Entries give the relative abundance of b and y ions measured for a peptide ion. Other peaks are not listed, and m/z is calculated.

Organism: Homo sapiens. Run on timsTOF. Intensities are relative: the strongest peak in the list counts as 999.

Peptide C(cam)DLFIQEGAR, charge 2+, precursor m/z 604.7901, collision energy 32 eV
#1 m/z 276.065 (I=561) (b2)
#2 m/z 303.178 (I=243) (y3)
#3 m/z 389.149 (I=666) (b3)
#4 m/z 432.220 (I=466) (y4)
#5 m/z 536.217 (I=290) (b4)
#6 m/z 560.279 (I=951) (y5)
#7 m/z 649.301 (I=457) (b5)
#8 m/z 673.363 (I=999) (y6)
#9 m/z 820.431 (I=676) (y7)
#10 m/z 933.515 (I=400) (y8)
#11 m/z 1048.542 (I=128) (y9)

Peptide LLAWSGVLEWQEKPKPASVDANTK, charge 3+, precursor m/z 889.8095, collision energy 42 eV
#1 m/z 227.175 (I=656) (b2)
#2 m/z 298.213 (I=685) (b3)
#3 m/z 433.241 (I=98) (y4)
#4 m/z 628.345 (I=470) (b6)
#5 m/z 628.354 (I=274) (y12 2+)
#6 m/z 727.414 (I=872) (b7)
#7 m/z 840.498 (I=401) (b8)
#8 m/z 849.944 (I=490) (y15 2+)
#9 m/z 902.458 (I=539) (y9)
#10 m/z 914.465 (I=774) (y16 2+)
#11 m/z 969.540 (I=421) (b9)
#12 m/z 971.007 (I=353) (y17 2+)
#13 m/z 1020.542 (I=431) (y18 2+)
#14 m/z 1049.052 (I=999) (y19 2+)
#15 m/z 1060.581 (I=920) (b19 2+)
#16 m/z 1092.568 (I=705) (y20 2+)
#17 m/z 1118.094 (I=617) (b20 2+)
#18 m/z 1127.605 (I=960) (y11)
#19 m/z 1153.613 (I=460) (b21 2+)
#20 m/z 1185.608 (I=607) (y21 2+)
#21 m/z 1221.127 (I=891) (y22 2+)

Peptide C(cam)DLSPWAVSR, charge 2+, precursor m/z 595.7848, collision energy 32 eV
#1 m/z 276.065 (I=376) (b2)
#2 m/z 361.219 (I=229) (y3)
#3 m/z 389.149 (I=393) (b3)
#4 m/z 432.257 (I=192) (y4)
#5 m/z 476.181 (I=272) (b4)
#6 m/z 618.336 (I=232) (y5)
#7 m/z 715.389 (I=999) (y6)
#8 m/z 802.421 (I=368) (y7)
#9 m/z 830.350 (I=198) (b7)
#10 m/z 915.505 (I=164) (y8)
#11 m/z 1030.532 (I=116) (y9)

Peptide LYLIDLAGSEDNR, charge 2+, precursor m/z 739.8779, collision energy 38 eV
#1 m/z 277.155 (I=631) (b2)
#2 m/z 289.162 (I=488) (y2)
#3 m/z 390.239 (I=436) (b3)
#4 m/z 503.323 (I=360) (b4)
#5 m/z 618.350 (I=413) (b5)
#6 m/z 620.263 (I=751) (y5)
#7 m/z 677.285 (I=999) (y6)
#8 m/z 731.434 (I=225) (b6)
#9 m/z 748.322 (I=811) (y7)
#10 m/z 802.471 (I=360) (b7)
#11 m/z 859.492 (I=248) (b8)
#12 m/z 861.406 (I=616) (y8)
#13 m/z 946.524 (I=353) (b9)
#14 m/z 976.433 (I=631) (y9)
#15 m/z 1075.567 (I=338) (b10)
#16 m/z 1089.517 (I=661) (y10)
#17 m/z 1202.601 (I=413) (y11)

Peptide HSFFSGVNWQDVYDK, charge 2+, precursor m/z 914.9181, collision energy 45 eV
#1 m/z 372.167 (I=596) (b3)
#2 m/z 425.203 (I=500) (y3)
#3 m/z 519.235 (I=491) (b4)
#4 m/z 524.271 (I=850) (y4)
#5 m/z 606.267 (I=456) (b5)
#6 m/z 639.298 (I=342) (y5)
#7 m/z 663.289 (I=999) (b6)
#8 m/z 762.357 (I=605) (b7)
#9 m/z 767.357 (I=473) (y6)
#10 m/z 953.436 (I=386) (y7)
#11 m/z 1062.479 (I=798) (b9)
#12 m/z 1166.548 (I=473) (y9)

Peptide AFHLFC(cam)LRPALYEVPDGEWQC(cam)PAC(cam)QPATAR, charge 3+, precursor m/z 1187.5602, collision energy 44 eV
#1 m/z 246.156 (I=464) (y2)
#2 m/z 347.204 (I=874) (y3)
#3 m/z 418.241 (I=476) (y4)
#4 m/z 486.240 (I=303) (y9 2+)
#5 m/z 515.294 (I=595) (y5)
#6 m/z 566.255 (I=589) (y10 2+)
#7 m/z 616.324 (I=238) (b5)
#8 m/z 643.352 (I=119) (y6)
#9 m/z 776.355 (I=363) (b6)
#10 m/z 803.383 (I=547) (y7)
#11 m/z 809.914 (I=678) (b13 2+)
#12 m/z 816.356 (I=375) (y14 2+)
#13 m/z 859.448 (I=357) (b14 2+)
#14 m/z 874.420 (I=137) (y8)
#15 m/z 889.439 (I=95) (b7)
#16 m/z 907.974 (I=630) (b15 2+)
#17 m/z 922.396 (I=470) (y16 2+)
#18 m/z 971.473 (I=172) (y9)
#19 m/z 993.998 (I=303) (b17 2+)
#20 m/z 1045.540 (I=59) (b8)
#21 m/z 1058.520 (I=280) (b18 2+)
#22 m/z 1117.983 (I=232) (y19 2+)
#23 m/z 1131.503 (I=327) (y10)
#24 m/z 1151.559 (I=333) (b19 2+)
#25 m/z 1215.589 (I=387) (b20 2+)
#26 m/z 1258.570 (I=999) (y22 2+)
#27 m/z 1295.604 (I=309) (b21 2+)
#28 m/z 1326.714 (I=214) (b11)
#29 m/z 1473.178 (I=357) (y25 2+)

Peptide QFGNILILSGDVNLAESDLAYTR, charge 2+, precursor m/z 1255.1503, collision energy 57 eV
#1 m/z 439.230 (I=544) (y3)
#2 m/z 510.267 (I=455) (y4)
#3 m/z 560.283 (I=379) (b5)
#4 m/z 673.367 (I=999) (b6)
#5 m/z 786.451 (I=835) (b7)
#6 m/z 954.453 (I=645) (y8)
#7 m/z 1025.490 (I=303) (y9)
#8 m/z 1351.685 (I=443) (y12)

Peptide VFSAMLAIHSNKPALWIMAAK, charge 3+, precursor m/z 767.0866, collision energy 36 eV
#1 m/z 420.228 (I=394) (y4)
#2 m/z 720.375 (I=914) (b7)
#3 m/z 733.900 (I=486) (y13 2+)
#4 m/z 734.392 (I=821) (b14 2+)
#5 m/z 825.961 (I=513) (y15 2+)
#6 m/z 882.503 (I=342) (y16 2+)
#7 m/z 940.516 (I=999) (b17 2+)
#8 m/z 1000.565 (I=539) (y9)
#9 m/z 1027.058 (I=855) (y19 2+)

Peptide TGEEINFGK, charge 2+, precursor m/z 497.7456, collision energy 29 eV
#1 m/z 288.119 (I=426) (b3)
#2 m/z 351.203 (I=96) (y3)
#3 m/z 417.162 (I=382) (b4)
#4 m/z 465.246 (I=860) (y4)
#5 m/z 530.246 (I=434) (b5)
#6 m/z 578.330 (I=999) (y5)
#7 m/z 644.289 (I=599) (b6)
#8 m/z 707.372 (I=990) (y6)
#9 m/z 836.415 (I=764) (y7)
#10 m/z 893.436 (I=704) (y8)

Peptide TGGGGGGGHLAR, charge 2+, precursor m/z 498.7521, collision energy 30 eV
#1 m/z 359.240 (I=400) (y3)
#2 m/z 496.299 (I=533) (y4)
#3 m/z 553.320 (I=413) (y5)
#4 m/z 610.342 (I=380) (y6)
#5 m/z 638.264 (I=353) (b9)
#6 m/z 667.363 (I=913) (y7)
#7 m/z 724.385 (I=133) (y8)
#8 m/z 781.406 (I=999) (y9)
#9 m/z 838.428 (I=639) (y10)
#10 m/z 895.449 (I=406) (y11)

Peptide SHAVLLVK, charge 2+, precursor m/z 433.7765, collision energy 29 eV
#1 m/z 225.098 (I=355) (b2)
#2 m/z 246.181 (I=314) (y2)
#3 m/z 296.135 (I=573) (b3)
#4 m/z 359.265 (I=421) (y3)
#5 m/z 395.204 (I=948) (b4)
#6 m/z 472.349 (I=461) (y4)
#7 m/z 508.288 (I=999) (b5)
#8 m/z 571.418 (I=563) (y5)
#9 m/z 621.372 (I=451) (b6)
#10 m/z 642.455 (I=147) (y6)
#11 m/z 720.440 (I=304) (b7)

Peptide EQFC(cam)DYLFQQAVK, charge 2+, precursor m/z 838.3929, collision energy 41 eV
#1 m/z 258.108 (I=697) (b2)
#2 m/z 317.218 (I=781) (y3)
#3 m/z 405.177 (I=571) (b3)
#4 m/z 445.277 (I=999) (y4)
#5 m/z 573.336 (I=210) (y5)
#6 m/z 680.234 (I=722) (b5)
#7 m/z 720.404 (I=403) (y6)
#8 m/z 833.488 (I=991) (y7)
#9 m/z 843.298 (I=462) (b6)
#10 m/z 956.382 (I=277) (b7)
#11 m/z 996.551 (I=848) (y8)
#12 m/z 1103.450 (I=193) (b8)
#13 m/z 1111.578 (I=949) (y9)
#14 m/z 1271.609 (I=395) (y10)
#15 m/z 1418.677 (I=336) (y11)